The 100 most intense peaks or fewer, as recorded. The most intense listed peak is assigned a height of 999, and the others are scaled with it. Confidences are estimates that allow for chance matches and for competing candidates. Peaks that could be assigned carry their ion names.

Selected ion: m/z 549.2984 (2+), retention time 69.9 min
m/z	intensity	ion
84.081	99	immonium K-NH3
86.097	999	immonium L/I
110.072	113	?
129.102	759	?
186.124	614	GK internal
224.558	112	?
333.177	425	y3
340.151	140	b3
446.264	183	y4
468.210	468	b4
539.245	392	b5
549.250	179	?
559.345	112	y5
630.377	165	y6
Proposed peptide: [Gln->pyro-Glu]-QDLQALLGKE, 99%
Mods: cyclisation to pyroglutamate on the N-terminus
Chemical formula: C48H80N12O17
Error: +5.3 ppm
Bonds covered: 5 of 9
Precursor neutral mass: 1096.582 Da
Order not fixed by the main ion series: Q1-L3, G8-E10

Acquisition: The enzyme used for digestion was trypsin. Precursor fragmentation: HCD.